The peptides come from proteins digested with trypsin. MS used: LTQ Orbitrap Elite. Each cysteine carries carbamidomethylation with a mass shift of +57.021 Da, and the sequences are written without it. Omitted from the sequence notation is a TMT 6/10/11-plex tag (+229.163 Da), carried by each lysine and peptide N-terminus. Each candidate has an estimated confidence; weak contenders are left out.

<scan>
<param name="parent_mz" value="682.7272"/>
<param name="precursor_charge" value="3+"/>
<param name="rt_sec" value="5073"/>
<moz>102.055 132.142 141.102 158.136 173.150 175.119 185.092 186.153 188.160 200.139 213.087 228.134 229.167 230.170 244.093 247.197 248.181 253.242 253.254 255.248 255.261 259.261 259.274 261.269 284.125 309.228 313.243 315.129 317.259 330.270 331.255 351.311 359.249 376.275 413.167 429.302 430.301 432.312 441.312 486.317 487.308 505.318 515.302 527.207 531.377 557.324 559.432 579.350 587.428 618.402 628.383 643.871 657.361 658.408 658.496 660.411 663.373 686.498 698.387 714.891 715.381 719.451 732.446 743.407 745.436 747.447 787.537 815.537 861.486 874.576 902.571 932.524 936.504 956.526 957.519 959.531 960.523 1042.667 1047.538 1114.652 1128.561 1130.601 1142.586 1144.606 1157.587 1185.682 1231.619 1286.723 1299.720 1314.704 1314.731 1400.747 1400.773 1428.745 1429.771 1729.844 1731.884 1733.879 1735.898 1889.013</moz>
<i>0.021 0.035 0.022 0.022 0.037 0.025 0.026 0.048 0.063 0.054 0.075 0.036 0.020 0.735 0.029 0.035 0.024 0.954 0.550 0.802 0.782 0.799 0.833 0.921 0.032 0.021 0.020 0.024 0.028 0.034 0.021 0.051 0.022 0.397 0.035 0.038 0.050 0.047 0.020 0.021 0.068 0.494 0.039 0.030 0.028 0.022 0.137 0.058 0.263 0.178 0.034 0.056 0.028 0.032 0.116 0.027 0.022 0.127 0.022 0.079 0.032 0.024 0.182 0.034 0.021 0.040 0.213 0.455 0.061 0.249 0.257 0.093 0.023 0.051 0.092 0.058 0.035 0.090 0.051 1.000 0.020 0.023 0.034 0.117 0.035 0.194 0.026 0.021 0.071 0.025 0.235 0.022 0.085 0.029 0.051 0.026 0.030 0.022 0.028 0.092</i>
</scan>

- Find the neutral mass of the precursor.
  First m/z − 1.00728, then × 3: 2045.160 Da.

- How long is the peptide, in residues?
  Its length is 12 residues.

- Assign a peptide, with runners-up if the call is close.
  KVESPDAENIEK 0.99

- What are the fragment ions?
  1114.65 = b_6; 230.17 = whole tag; 505.32 = y_2; 815.54 = b_3; 376.28 = y_1; 587.43 = b_1; 902.57 = b_4; 874.58 = a_4; 1314.73 = b_8; 787.54 = a_3; 1185.68 = b_7; 732.45 = y_4; 618.40 = y_3; 559.43 = a_1; 686.50 = b_2; 1144.61 = y_8; 658.50 = a_2; 932.52 = y_6; 714.89 = b_9++; 487.31 = y_2-H2O; 861.49 = y_5; 413.17 = PDAE internal; 284.13 = PDA internal; 527.21 = PDAEN internal; 315.13 = AEN internal; 359.25 = y_1-NH3; 102.06 = imm. E

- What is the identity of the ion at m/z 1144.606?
  mz=1144.606; ion=y_8; description=the last 8 residues (PDAENIEK), charge 1+